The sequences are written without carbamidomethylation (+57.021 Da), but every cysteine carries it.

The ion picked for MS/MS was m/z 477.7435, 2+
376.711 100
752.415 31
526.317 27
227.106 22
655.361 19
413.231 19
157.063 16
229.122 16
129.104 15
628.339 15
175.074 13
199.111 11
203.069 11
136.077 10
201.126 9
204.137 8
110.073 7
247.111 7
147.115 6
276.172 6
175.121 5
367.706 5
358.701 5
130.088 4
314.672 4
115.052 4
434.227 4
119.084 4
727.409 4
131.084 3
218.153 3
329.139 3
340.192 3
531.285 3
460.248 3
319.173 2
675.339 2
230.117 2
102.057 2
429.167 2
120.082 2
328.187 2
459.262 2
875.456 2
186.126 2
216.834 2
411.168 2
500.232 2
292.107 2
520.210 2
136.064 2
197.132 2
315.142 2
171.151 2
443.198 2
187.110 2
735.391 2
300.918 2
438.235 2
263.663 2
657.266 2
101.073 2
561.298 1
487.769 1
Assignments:
102.057 imm. E
110.073 imm. H
175.074 a2
175.121 y1
199.111 internal PE-CO
203.069 b2
227.106 internal PE
263.663 y4^2
276.172 y2
328.187 y5^2
340.192 internal PEI
367.706 y6-H2O^2
376.711 y6^2
413.231 y3
429.167 b4
434.227 y7^2
526.317 y4
655.361 y5
735.391 y6-NH3
752.415 y6
Interpretation: SDPEIHTR
Est. probability: 99%
Runners-up: -
Precursor mass error: +16.5 ppm
Cleavages seen: 7 of 7
Source protein: DEAD-box ATP-dependent RNA helicase CshB (cshB, A0A1D2K914)
Location: 101-108
Taxon: Brochothrix thermosphacta
Precursor neutral mass: 953.472 Da
Peptide ends: one end was not made by the enzyme
Order taken from the database: none

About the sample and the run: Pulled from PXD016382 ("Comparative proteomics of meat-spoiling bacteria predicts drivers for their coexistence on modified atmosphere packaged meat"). Sample conditions: material: bacterial cells; medium: meat simulation medium; time: exponential growth phase. The protease used was trypsin. Instrument used: Q Exactive HF-X. Fragmentation used: HCD.